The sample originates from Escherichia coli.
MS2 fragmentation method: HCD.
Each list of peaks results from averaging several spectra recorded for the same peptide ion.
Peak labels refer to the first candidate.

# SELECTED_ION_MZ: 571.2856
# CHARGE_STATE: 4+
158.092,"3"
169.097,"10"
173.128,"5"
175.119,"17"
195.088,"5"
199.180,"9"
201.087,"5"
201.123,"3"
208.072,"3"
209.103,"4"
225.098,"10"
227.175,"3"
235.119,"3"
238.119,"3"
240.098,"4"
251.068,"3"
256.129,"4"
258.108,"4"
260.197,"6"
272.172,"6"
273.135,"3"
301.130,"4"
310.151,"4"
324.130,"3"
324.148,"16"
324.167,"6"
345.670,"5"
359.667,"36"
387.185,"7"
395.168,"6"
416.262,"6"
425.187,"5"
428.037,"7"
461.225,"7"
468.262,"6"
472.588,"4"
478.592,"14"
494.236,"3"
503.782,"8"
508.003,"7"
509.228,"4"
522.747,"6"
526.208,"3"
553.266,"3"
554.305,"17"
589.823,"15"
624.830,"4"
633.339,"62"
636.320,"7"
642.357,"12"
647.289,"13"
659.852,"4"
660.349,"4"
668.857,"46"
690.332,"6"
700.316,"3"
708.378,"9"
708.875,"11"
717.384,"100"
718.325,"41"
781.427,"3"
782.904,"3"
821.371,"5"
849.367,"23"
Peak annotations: 158.092: y1-17; 169.097: int PA; 175.119: y1; 195.088: int HG; 201.087: int EA; 209.103: int AH; 225.098: b2; 238.119: int PAS-18; 240.098: int GEA-18; 256.129: int PAS; 258.108: int GEA; 310.151: int TAH; 324.130: int HGE; 324.148: b6^2; 324.167: b3; 359.667: b7^2; 395.168: int HGEA; 416.262: y4; 425.187: b8^2; 461.225: b4; 468.262: y8^2; 478.592: y14^3; 503.782: y9^2; 509.228: b10^2; 554.305: y10^2; 589.823: y11^2; 624.830: y12-17^2; 633.339: y12^2; 642.357: y6; 647.289: b6; 659.852: y13-18^2; 660.349: y13-17^2; 668.857: y13^2; 690.332: a7; 700.316: b7-18; 708.378: y14-18^2; 708.875: y14-17^2; 717.384: y14^2; 718.325: b7; 781.427: y7-17; 782.904: y15^2; 821.371: a8; 849.367: b8
What it could be:
1) SHVHGEAMPASATAHRPELAGR (confident)
Modified residues: none; Calculated monoisotopic mass: 2281.1134 Da; Bond coverage: 15 of 21; Organism: Escherichia coli; Residues the ladder does not order: S1-H2, G5-E6, H15-R16, P17-E18, L19-G21